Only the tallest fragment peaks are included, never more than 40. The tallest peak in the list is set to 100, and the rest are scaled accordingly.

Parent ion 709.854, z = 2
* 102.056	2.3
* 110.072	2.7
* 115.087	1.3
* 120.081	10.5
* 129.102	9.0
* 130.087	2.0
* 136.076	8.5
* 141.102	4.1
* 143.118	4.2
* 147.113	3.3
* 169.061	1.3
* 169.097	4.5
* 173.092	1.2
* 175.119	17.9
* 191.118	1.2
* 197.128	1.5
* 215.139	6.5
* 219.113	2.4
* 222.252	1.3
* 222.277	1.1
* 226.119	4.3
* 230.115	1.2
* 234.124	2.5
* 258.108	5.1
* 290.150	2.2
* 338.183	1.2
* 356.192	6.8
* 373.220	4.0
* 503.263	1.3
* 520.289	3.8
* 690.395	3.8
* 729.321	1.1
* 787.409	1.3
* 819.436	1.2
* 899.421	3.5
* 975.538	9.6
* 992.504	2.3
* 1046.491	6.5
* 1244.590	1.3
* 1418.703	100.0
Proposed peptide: [Acetyl]-SGAADREAVFPTR [near certain, 99%]
Chemical formula: C60H95N19O21; Calculated monoisotopic mass: 1417.6950 Da; Source protein: V-type proton ATPase subunit D (BJF96_g8596, A0A2J8DRB0); Protein positions: 2-14; Protein's organism: Verticillium dahliae; Measured neutral mass: 1417.693 Da
Ion assignments: y1+ 175.119; y3+ 373.220; y4+ 520.289; y6+ 690.395; y7+ 819.436; y8+ 975.538; b3+ 258.108; b7+ 729.321; b9+ 899.421; b10+ 1046.491; b12+ 1244.590; y3-NH3+ 356.192; y4-NH3+ 503.263; b2-H2O+ 169.061; a1+ 102.056; a3+ 230.115; prec+ 1418.703; F immonium 120.081

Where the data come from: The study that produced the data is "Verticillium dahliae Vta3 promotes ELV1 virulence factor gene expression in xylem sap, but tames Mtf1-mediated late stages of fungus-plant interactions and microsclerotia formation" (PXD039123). Sample source (organism): Verticillium dahliae JR2. The study examines how the transcription factor Vta3 of the tomato wilt fungus Verticillium dahliae controls virulence genes and the regulator Mtf1. For proteomics, GFP-Trap pull-downs from the wild type, a free-GFP strain and a Vta3-GFP strain tested whether Mtf1 co-purifies with Vta3. Sample conditions: strain: JR2; material: mycelium; medium: potato dextrose medium; time: 5 days growth; extract: GFP-Trap pull-down eluate. Digestion of the proteins employed trypsin. Spectrometer: Q Exactive HF. The software merged each recognised isotope cluster into one peak at charge 1.